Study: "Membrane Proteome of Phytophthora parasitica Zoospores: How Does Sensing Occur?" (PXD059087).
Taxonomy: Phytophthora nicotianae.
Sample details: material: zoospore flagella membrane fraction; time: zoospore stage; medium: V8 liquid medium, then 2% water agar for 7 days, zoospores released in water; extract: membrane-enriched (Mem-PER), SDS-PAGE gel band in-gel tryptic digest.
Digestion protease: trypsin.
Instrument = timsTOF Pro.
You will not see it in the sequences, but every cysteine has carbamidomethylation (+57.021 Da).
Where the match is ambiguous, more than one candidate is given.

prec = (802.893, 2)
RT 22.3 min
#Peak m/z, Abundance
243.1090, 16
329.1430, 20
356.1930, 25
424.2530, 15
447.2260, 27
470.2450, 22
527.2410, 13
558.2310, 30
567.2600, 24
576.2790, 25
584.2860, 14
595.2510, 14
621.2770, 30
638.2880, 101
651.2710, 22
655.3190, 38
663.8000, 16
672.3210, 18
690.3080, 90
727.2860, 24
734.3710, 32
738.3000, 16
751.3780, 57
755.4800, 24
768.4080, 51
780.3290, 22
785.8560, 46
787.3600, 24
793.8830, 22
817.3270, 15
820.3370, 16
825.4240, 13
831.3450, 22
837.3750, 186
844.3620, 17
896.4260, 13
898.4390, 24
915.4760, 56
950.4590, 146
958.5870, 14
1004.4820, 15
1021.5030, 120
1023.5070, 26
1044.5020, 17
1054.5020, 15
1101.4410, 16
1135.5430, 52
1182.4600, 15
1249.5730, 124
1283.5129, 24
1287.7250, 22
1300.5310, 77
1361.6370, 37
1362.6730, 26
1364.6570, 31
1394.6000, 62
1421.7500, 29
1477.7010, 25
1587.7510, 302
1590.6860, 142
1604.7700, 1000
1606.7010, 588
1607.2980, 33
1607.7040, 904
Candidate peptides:
* AGNINNALFNEGADGK - almost certain, 99%
Modified residues: none | Share of listed intensity explained: 44% | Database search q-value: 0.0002 | Order not fixed by the main ion series: A1-N3, N10-E11, G12-K16
Annotation: 447.23 -> y5 | 690.31 -> y7 | 837.38 -> y8 | 950.46 -> y9 | 1021.50 -> y10 | 1135.54 -> y11 | 1249.57 -> y12 | 1362.67 -> y13 | 243.11 -> b3 | 356.19 -> b4 | 470.25 -> b5 | 584.29 -> b6 | 655.32 -> b7 | 768.41 -> b8 | 915.48 -> b9 | 820.34 -> y8-NH3 | 1004.48 -> y10-NH3 | 567.26 -> b6-NH3 | 638.29 -> b7-NH3 | 751.38 -> b8-NH3 | 898.44 -> b9-NH3 | 793.88 -> parent-H2O++ | 1604.77 -> parent